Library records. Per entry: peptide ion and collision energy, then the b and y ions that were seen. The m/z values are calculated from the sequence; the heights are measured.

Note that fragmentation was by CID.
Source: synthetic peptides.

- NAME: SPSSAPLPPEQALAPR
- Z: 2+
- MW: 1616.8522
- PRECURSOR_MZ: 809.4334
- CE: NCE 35
#  质荷比  相对强度  归属
1  272.172  5.0  y2
2  343.209  6.0  y3
3  359.156  1.0  b4
4  430.193  17.0  b5
5  456.293  2.0  y4
6  489.772  19.0  y9++
7  527.246  3.0  b6
8  594.840  8.0  y11++
9  630.359  6.0  y12++
10  640.330  31.0  b7
11  655.389  2.0  y6
12  717.391  2.0  y14++
13  737.383  2.0  b8
14  881.484  4.0  y8
15  963.478  1.0  b10
16  978.537  100.0  y9
17  1091.621  5.0  y10
18  1162.574  1.0  b12
19  1188.674  96.0  y11
20  1259.711  4.0  y12
21  1275.658  6.0  b13
22  1346.743  11.0  y13
23  1433.775  1.0  y14

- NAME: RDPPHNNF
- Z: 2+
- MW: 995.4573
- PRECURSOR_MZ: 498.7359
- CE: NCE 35
#  质荷比  相对强度  归属
1  272.135  100.0  b2
2  280.129  2.0  y2
3  302.154  4.0  b5++
4  359.175  22.0  b6++
5  369.188  4.0  b3
6  394.172  5.0  y3
7  416.196  60.0  b7++
8  420.685  3.0  y7++
9  466.241  4.0  b4
10  531.231  5.0  y4
11  603.300  16.0  b5
12  628.284  2.0  y5
13  717.343  3.0  b6
14  725.337  85.0  y6
15  831.386  1.0  b7

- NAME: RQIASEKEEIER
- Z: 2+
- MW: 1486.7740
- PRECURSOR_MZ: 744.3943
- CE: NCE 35
#  质荷比  相对强度  归属
1  285.167  10.0  b2
2  398.251  10.0  b3
3  417.246  50.0  y3
4  469.288  10.0  b4
5  510.254  10.0  y8++
6  536.275  10.0  b9++
7  546.288  75.0  y4
8  556.320  15.0  b5
9  592.817  15.0  b10++
10  657.338  40.0  b11++
11  666.344  10.0  y11++
12  675.331  20.0  y5
13  685.363  80.0  b6
14  803.426  65.0  y6
15  813.458  20.0  b7
16  932.468  10.0  y7
17  942.500  55.0  b8
18  1019.500  15.0  y8
19  1071.543  65.0  b9
20  1090.537  35.0  y9
21  1203.622  30.0  y10
22  1313.670  100.0  b11
23  1331.680  70.0  y11

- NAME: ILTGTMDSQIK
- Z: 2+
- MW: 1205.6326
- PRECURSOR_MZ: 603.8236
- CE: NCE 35
#  质荷比  相对强度  归属
1  227.175  20.0  b2
2  260.197  3.0  y2
3  328.223  9.0  b3
4  385.245  2.0  b4
5  388.255  1.0  y3
6  440.216  2.0  y8++
7  475.287  13.0  y4
8  486.292  5.0  b5
9  490.740  40.0  y9++
10  547.282  12.0  y10++
11  590.314  10.0  y5
12  617.333  2.0  b6
13  721.355  17.0  y6
14  732.360  4.0  b7
15  819.392  1.0  b8
16  822.403  10.0  y7
17  879.424  25.0  y8
18  947.450  3.0  b9
19  980.472  100.0  y9
20  1060.534  7.0  b10
21  1093.556  3.0  y10

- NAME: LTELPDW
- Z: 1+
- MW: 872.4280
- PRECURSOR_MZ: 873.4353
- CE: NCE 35
#  质荷比  相对强度  归属
1  320.124  5.0  y2
2  344.182  3.0  b3
3  417.177  100.0  y3
4  457.266  8.0  b4
5  530.261  10.0  y4
6  554.318  2.0  b5
7  659.304  2.0  y5
8  669.345  7.0  b6
9  760.351  3.0  y6

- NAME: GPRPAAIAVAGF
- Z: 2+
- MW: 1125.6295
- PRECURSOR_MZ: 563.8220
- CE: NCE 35
#  质荷比  相对强度  归属
1  166.086  5.0  y1
2  223.108  11.0  y2
3  294.145  29.0  y3
4  311.183  3.0  b3
5  393.213  9.0  y4
6  417.253  78.0  b9++
7  452.772  100.0  b10++
8  464.250  11.0  y5
9  479.272  1.0  b5
10  481.283  90.0  b11++
11  550.310  4.0  b6
12  577.334  3.0  y6
13  663.394  23.0  b7
14  734.431  36.0  b8
15  816.461  2.0  y9
16  833.499  70.0  b9
17  904.536  22.0  b10
18  961.558  8.0  b11

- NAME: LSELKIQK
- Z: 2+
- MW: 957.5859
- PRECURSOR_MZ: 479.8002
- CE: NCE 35
#  质荷比  相对强度  归属
1  147.113  4.0  y1
2  201.123  10.0  b2
3  275.171  3.0  y2
4  315.221  2.0  y5++
5  330.166  8.0  b3
6  379.742  13.0  y6++
7  388.255  14.0  y3
8  406.747  2.0  b7++
9  423.258  100.0  y7++
10  443.250  6.0  b4
11  516.350  18.0  y4
12  571.345  3.0  b5
13  629.434  30.0  y5
14  684.429  7.0  b6
15  758.477  33.0  y6
16  812.488  12.0  b7
17  845.509  20.0  y7

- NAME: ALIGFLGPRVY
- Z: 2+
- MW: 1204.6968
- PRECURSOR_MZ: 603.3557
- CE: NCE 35
#  质荷比  相对强度  归属
1  182.081  4.0  y1
2  185.128  4.0  b2
3  281.150  6.0  y2
4  298.213  8.0  b3
5  355.234  6.0  b4
6  426.242  2.0  y7++
7  437.251  2.0  y3
8  454.753  2.0  y8++
9  463.285  14.0  b9++
10  502.302  60.0  b5
11  511.295  80.0  y9++
12  512.819  69.0  b10++
13  534.303  64.0  y4
14  567.837  2.0  y10++
15  591.325  100.0  y5
16  615.386  70.0  b6
17  672.408  40.0  b7
18  704.409  63.0  y6
19  769.461  2.0  b8
20  851.477  17.0  y7
21  908.499  57.0  y8
22  925.562  19.0  b9
23  1021.583  15.0  y9
24  1024.630  21.0  b10